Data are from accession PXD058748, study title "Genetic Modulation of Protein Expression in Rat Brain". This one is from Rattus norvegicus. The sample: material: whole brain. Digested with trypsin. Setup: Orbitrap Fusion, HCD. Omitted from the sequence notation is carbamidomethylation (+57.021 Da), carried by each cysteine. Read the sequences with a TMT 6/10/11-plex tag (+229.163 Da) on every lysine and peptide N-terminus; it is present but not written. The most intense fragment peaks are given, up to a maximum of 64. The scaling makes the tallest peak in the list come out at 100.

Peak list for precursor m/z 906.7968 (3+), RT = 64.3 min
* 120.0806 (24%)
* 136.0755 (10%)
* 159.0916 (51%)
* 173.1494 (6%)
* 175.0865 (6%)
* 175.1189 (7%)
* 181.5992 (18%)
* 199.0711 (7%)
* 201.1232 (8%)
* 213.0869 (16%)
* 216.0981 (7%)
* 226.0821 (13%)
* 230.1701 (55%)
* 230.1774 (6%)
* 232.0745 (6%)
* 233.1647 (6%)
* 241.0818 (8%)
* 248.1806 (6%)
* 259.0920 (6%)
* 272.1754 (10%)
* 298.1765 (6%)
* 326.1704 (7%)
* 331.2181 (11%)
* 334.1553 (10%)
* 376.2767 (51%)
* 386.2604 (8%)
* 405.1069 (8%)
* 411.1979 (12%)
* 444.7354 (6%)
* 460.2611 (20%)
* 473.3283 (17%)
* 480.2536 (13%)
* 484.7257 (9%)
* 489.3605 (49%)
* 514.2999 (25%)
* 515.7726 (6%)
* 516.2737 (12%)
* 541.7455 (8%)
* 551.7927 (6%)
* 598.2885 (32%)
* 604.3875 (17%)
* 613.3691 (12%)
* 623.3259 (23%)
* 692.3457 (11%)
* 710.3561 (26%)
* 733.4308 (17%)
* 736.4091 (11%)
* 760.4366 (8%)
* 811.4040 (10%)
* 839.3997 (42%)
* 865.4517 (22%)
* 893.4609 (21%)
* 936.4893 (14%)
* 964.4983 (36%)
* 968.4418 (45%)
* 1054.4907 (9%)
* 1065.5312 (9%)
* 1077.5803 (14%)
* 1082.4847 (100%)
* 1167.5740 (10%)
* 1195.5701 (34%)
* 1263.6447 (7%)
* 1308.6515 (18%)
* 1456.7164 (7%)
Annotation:
ion	m/z
y1	376.2767
y2	489.3605
y3	604.3875
y4	733.4308
y5	893.4609
y6	964.4983
y7	1077.5803
b1	331.2181
b2	460.2611
b3	623.3259
b4	710.3561
b5	839.3997
b6	968.4418
b7	1082.4847
b8	1195.5701
b9	1308.6515
b4-H2O	692.3457
a5	811.4040
a7	1054.4907
a8	1167.5740
internal AC	232.0745
internal EE-H2O	241.0818
internal EE	259.0920
internal FW	334.1553
internal CED	405.1069
imm(F)	120.0806
imm(Y)	136.0755
imm(W)	159.0916
whole tag	230.1701
What it could be:
* TEYSEENLLFWLACEDLK [confident]
Modified residues: only the fixed ones
Elemental formula: C118[13C]8H190N24[15N]2O38S
Calculated monoisotopic mass: 2717.3664 Da
Precursor mass error: +0.8 ppm
Protein: Regulator of G-protein signaling 17 (Predicted), isoform CRA_a (Rgs17, A6KIP2)
Residues: 104-121
Species: Rattus norvegicus
Order taken from the database: F10-W11